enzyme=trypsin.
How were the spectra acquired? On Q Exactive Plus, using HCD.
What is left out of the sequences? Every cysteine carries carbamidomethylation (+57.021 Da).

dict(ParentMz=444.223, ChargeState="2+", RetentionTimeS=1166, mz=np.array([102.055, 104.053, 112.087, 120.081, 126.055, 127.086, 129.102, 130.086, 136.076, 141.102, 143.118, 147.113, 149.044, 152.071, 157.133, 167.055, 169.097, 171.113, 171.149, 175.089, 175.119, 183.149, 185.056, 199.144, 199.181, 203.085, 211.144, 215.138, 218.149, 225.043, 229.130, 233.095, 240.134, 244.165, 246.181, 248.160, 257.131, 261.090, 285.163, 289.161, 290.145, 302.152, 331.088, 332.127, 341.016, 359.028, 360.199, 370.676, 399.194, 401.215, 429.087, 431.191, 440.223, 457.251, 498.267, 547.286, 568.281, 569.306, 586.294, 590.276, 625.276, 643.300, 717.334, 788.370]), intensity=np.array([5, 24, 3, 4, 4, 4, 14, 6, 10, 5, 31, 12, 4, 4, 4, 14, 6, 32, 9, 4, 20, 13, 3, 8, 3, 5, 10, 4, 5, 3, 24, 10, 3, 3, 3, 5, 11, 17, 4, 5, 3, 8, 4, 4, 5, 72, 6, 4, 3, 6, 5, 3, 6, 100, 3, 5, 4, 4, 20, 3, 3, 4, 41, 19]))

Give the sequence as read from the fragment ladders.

The precursor ion (m/z 444.223, charge 2+) has a neutral mass of 886.431 Da.

Reading the y ions from the C-terminus, with water plus a proton (19.018) as the start:
y1 175.119: +156.101 = R
y? 289.161: +114.042 = possibly N, or G + G
y? 360.199: +71.038 = A
y? 457.251: +97.052 = P
y? 586.294: +129.043 = E
y? 717.334: +131.040 = M
y? 788.370: +71.036 = A
Step from the last y ion to MH+: 99.07 = V

From a start of one proton (1.007), the b ions read from the N-terminal end:
b2 171.113: +170.106 = a mass that would fit A + V, or G + L/I
b3 302.152: +131.039 = M
b4 431.191: +129.039 = E

From these steps alone: VAMEPA[114.042]R.

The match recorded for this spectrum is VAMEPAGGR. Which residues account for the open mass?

Gap 114.042 -> GG (114.043)
Whole peptide: calculated 886.433 Da, measured 886.431.

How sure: confident
Annotated peaks:
102.055 immonium E
104.053 immonium M
112.087 immonium R-NH3
141.102 internal PA-CO
143.118 a2
169.097 internal PA
171.113 b2
175.089 internal AM-CO
175.119 y1
203.085 internal AM
229.130 y5(2+)
233.095 internal ME-CO
261.090 internal ME
289.161 y3
302.152 b3
332.127 internal AME
360.199 y4
431.191 b4
440.223 y5-NH3
457.251 y5
568.281 y6-H2O
586.294 y6
717.334 y7
788.370 y8